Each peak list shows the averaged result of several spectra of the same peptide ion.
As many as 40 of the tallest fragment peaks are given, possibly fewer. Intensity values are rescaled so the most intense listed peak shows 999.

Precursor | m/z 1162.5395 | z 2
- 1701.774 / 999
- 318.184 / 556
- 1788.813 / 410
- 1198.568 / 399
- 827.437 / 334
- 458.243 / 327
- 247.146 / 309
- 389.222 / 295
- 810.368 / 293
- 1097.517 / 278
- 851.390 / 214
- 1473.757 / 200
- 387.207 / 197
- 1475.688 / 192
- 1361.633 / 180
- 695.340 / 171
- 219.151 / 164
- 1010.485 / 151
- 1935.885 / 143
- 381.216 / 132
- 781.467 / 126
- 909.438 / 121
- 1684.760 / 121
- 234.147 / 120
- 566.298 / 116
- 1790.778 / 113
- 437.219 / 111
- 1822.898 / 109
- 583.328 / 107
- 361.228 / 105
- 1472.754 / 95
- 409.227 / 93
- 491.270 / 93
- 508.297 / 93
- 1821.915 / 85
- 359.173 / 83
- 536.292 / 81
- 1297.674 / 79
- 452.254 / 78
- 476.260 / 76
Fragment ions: 219.151: a2, 234.147: y2, 247.146: b2, 318.184: b3, 361.228: a4, 381.216: y3, 389.222: b4, 437.219: internal-FAAF, 452.254: y4, 508.297: a5, 536.292: b5, 566.298: y5, 695.340: y6, 810.368: y7, 851.390: y15 2+, 909.438: y8, 1010.485: y9, 1097.517: y10, 1198.568: y11, 1361.633: y12, 1475.688: y13, 1684.760: y15-NH3, 1701.774: y15, 1788.813: y16, 1935.885: y17
Candidates, best first:
1) VFAAFSPENYTSTVDENAFSK (confidence 99%)
Modified residues: none

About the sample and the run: Origin (species): Escherichia coli. The method of fragmentation was HCD.